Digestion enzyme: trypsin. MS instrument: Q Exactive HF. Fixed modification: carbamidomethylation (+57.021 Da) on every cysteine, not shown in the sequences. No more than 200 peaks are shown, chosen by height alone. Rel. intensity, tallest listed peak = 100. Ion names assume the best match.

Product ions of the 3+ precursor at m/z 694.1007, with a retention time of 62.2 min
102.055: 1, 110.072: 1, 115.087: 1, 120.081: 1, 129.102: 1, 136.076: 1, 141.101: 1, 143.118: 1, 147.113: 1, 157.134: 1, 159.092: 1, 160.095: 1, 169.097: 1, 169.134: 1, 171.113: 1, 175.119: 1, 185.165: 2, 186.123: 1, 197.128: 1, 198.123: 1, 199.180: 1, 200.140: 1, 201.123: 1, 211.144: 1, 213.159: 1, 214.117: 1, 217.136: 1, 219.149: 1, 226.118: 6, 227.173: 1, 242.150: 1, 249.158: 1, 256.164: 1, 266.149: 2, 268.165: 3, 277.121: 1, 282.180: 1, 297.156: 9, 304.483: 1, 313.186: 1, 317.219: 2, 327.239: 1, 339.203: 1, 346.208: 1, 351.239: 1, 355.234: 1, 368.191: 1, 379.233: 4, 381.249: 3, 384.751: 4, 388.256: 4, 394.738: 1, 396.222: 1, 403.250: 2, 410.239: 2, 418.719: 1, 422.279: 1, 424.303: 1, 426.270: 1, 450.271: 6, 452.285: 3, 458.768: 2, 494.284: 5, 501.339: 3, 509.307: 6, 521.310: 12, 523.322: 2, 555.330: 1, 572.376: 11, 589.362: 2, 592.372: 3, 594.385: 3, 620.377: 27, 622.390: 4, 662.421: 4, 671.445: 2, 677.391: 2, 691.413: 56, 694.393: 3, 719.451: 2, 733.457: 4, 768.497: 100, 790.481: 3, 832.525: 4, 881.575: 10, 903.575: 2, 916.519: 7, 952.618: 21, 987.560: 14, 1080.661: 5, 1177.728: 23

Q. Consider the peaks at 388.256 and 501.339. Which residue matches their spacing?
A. The spacing of 113.083 matches leucine or isoleucine (L/I), whose residue mass is 113.084.

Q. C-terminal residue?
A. Lysine, i.e. K.

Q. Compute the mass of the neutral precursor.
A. 2079.280 Da, which is the difference m/z − 1.00728 multiplied by 3.

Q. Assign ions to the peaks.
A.
m/z 147.113: y1
m/z 317.219: y3
m/z 388.256: y4
m/z 501.339: y5
m/z 572.376: y6
m/z 671.445: y7
m/z 768.497: y8
m/z 384.751: y8++
m/z 881.575: y9
m/z 952.618: y10
m/z 1177.728: y12
m/z 589.362: y12++
m/z 213.159: b2
m/z 662.421: b7
m/z 733.457: b8
m/z 832.525: b9
m/z 903.575: b10
m/z 129.102: y1-H2O
m/z 185.165: a2
m/z 141.101: int. PA-CO
m/z 143.118: int. AV-CO
m/z 169.097: int. PA
m/z 169.134: int. PV-CO
m/z 171.113: int. AV
m/z 197.128: int. PV
m/z 198.123: int. PQ-CO
m/z 211.144: int. LP
m/z 226.118: int. PQ
m/z 242.150: int. AAV
m/z 256.164: int. ALA
m/z 266.149: int. PPA
m/z 268.165: int. VAP
m/z 282.180: int. PAL
m/z 297.156: int. APQ
m/z 313.186: int. QAI
m/z 339.203: int. AVAP
m/z 355.234: int. LAAV
m/z 368.191: int. APQA
m/z 379.233: int. LPPA
m/z 381.249: int. AIPV
m/z 396.222: int. VAPQ
m/z 410.239: int. PQAI
m/z 450.271: int. PPALA
m/z 452.285: int. PVALA
m/z 509.307: int. PVALAG
m/z 521.310: int. PPALAA
m/z 523.322: int. PALAAV

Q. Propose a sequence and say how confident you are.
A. VLPPALAAVAPQAIPVALAGLK
P(correct): 99%